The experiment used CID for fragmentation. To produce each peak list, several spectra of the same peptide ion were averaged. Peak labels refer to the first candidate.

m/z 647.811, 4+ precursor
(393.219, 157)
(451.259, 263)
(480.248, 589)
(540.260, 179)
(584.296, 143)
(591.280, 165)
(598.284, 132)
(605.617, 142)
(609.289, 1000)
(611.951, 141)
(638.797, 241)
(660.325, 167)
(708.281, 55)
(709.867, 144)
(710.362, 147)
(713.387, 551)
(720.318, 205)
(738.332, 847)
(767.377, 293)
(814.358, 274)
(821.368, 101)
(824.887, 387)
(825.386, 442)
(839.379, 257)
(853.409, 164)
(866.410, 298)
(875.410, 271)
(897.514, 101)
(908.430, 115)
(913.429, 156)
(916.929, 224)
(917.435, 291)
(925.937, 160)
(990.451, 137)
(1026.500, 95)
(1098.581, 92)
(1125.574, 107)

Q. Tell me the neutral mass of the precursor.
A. Mass (neutral) 2587.215 Da, computed as (m/z − 1.00728) × 4.

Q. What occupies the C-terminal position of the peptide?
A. The residue is arginine (R).

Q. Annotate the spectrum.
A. y3 at 393.219, y4 at 480.248, y5 at 609.289, y6 at 738.332, y7 at 839.379, b6 at 598.284, b8 at 814.358, b9 at 913.429, b10 at 1026.500, b11 at 1125.574, b13^2 at 660.325, b14^2 at 709.867, b15^2 at 767.377, b16^2 at 824.887, b17^2 at 875.410, b18^2 at 925.937, b19^2 at 990.451, y5-18 at 591.280, y6-18 at 720.318, y7-18 at 821.368, b17-18^2 at 866.410, b18-18^2 at 916.929, b18-17^2 at 917.435, b14^2 isotope at 710.362, b16^2 isotope at 825.386

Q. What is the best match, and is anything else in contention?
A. RPGTGETDVLVHGVDDTTEESFAR
Probability: 99%

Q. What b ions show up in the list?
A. b6, b8, b9, b10, b11, b13, b14, b15, b16, b17, b18 and b19.

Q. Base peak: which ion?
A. m/z 609.289 is y5: the last 5 residues (ESFAR), charge 1+.

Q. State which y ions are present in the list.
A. y3, y4, y5, y6 and y7.

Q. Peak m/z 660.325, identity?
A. That peak, m/z 660.325, is b13^2: the first 13 residues (RPGTGETDVLVHG), charge 2+.